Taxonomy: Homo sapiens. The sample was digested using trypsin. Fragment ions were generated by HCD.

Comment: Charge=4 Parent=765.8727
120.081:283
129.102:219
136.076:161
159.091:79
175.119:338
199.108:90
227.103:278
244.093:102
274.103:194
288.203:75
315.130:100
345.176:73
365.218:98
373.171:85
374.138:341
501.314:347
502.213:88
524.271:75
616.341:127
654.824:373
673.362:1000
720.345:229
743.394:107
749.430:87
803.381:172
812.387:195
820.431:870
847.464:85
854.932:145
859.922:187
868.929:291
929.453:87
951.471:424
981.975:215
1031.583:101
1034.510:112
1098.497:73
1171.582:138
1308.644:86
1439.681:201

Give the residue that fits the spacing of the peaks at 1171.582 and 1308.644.
The difference is 137.062, which corresponds to histidine (H), residue mass 137.059.

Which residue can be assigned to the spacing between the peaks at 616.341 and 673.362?
Delta = 57.021; match: glycine (G) (residue mass 57.021).

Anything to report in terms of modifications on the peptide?
Yes, this peptide has oxidation on M19.

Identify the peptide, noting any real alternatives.
SADVEKLADELHMPSLPEM[Oxidation]MFGDNVLR (strong)

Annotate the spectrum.
120.081 F immonium, 175.119 y1, 199.108 internal-PE-CO, 227.103 internal-PE, 274.103 b3, 288.203 y2, 345.176 a4, 373.171 b4, 374.138 internal-PEM[Oxidation], 501.314 y4, 502.213 b5, 524.271 internal-PSLPE, 616.341 y5, 654.824 b12²⁺, 673.362 y6, 720.345 b13²⁺, 743.394 b7, 803.381 b15-H2O²⁺, 812.387 b15²⁺, 820.431 y7, 859.922 b16-H2O²⁺, 868.929 b16²⁺, 929.453 b9, 951.471 y8, 981.975 b18²⁺, 1034.510 y9-CH4SO, 1098.497 y9, 1171.582 b11, 1308.644 b12, 1439.681 b13